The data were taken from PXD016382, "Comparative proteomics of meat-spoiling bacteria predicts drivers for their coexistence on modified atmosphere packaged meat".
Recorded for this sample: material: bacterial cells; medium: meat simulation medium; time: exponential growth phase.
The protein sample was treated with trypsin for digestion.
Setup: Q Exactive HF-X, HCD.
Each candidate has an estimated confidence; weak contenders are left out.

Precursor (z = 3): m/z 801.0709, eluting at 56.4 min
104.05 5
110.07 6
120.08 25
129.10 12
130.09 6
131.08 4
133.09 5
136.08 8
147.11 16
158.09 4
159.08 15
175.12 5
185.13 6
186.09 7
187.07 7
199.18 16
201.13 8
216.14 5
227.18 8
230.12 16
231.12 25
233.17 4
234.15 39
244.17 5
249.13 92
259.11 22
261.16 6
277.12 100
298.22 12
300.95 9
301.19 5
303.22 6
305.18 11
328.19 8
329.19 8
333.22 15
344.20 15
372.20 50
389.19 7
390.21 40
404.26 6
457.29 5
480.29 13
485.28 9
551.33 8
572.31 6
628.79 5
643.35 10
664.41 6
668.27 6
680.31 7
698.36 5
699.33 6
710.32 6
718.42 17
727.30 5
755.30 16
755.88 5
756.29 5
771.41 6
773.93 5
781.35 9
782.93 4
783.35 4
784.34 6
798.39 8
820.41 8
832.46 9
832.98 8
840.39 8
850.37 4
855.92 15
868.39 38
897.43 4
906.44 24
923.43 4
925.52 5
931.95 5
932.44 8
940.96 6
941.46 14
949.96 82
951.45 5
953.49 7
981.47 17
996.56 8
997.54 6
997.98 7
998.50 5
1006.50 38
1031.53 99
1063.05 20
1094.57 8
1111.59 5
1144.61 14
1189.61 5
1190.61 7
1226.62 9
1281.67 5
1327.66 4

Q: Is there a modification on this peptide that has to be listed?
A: No, none.

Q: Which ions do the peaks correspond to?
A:
y(1) +K: 147.11
y(2) +S: 234.15
y(3) +V: 333.22
y(4) +F: 480.29
y(5) +Y: 643.35
y(6) +Q: 771.41
y(8) +PY: 1031.53
y(9) +I: 1144.61
y(10) +H: 1281.67
y(11)(2+) +N: 698.36
y(12)(2+) +D: 755.88
y(13)(2+) +E: 820.41
y(14)(2+) +A: 855.92
y(15)(2+) +T: 906.44
y(16)(2+) +S: 949.96
y(17)(2+) +L: 1006.50
y(18)(2+) +L: 1063.05
b(2) +EF: 277.12
b(3) +L: 390.21
y(1)-18: 129.10
y(1)-17: 130.09
y(2)-18: 216.14
y(16)-18(2+): 940.96
y(16)-17(2+): 941.46
y(17)-17(2+): 997.98
b(2)-18: 259.11
b(3)-18: 372.20
b(4)-18: 485.28
b(5)-18: 572.31
a(2): 249.13
internal LL-28: 199.18
internal LS: 201.13
internal LL: 227.18
internal FL-28: 233.17
internal FL: 261.16
internal PYQ: 389.19
internal PYQYFV: 798.39
Imm-H: 110.07
Imm-F: 120.08
Imm-Y: 136.08

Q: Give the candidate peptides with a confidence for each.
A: EFLLSTAEDNHIPYQYFVSK
ID confidence: confident

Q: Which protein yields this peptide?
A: Glutamyl aminopeptidase (pepA, A0AB35G036, Leuconostoc gelidum), residues 275 to 294 (not unique: other genes encoding it, 2).